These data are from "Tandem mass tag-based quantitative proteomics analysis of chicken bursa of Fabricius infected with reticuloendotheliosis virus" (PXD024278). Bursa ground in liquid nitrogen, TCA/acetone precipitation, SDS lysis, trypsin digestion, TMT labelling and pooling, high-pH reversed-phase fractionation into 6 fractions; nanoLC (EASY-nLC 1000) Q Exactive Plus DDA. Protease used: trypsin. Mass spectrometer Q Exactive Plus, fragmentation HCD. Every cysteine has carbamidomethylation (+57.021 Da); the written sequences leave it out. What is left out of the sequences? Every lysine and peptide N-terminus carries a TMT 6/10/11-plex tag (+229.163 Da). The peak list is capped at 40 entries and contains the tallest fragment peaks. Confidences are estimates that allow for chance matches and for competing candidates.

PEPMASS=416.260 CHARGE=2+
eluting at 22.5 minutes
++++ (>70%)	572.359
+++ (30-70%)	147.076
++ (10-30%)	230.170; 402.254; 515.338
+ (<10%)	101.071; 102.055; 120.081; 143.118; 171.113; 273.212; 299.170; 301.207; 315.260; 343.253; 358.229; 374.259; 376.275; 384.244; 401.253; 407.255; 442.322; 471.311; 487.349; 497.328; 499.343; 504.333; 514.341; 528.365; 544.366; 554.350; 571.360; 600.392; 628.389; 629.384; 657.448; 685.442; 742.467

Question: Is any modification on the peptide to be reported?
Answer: Negative.

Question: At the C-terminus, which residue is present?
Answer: The residue is alanine (A).

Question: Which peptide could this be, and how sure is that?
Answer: ATLGIGA
Probability: 99%

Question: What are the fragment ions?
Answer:
147.076,y2
301.207,b1
402.254,b2
515.338,b3
572.359,b4
685.442,b5
742.467,b6
299.170,y4-H2O
384.244,b2-H2O
497.328,b3-H2O
554.350,b4-H2O
273.212,a1
374.259,a2
544.366,a4
657.448,a5
407.255,p-H2O^2+
143.118,internal LG-CO
171.113,internal LG
230.170,cleaved tag

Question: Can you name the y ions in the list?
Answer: y2.

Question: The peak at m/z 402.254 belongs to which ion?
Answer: m/z 402.254 is due to b2, that is, the first 2 residues (AT), charge 1+.

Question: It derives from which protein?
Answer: Albumin (ALB, P19121), residues 609 to 615.

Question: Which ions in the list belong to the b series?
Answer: b1, b2, b3, b4, b5 and b6.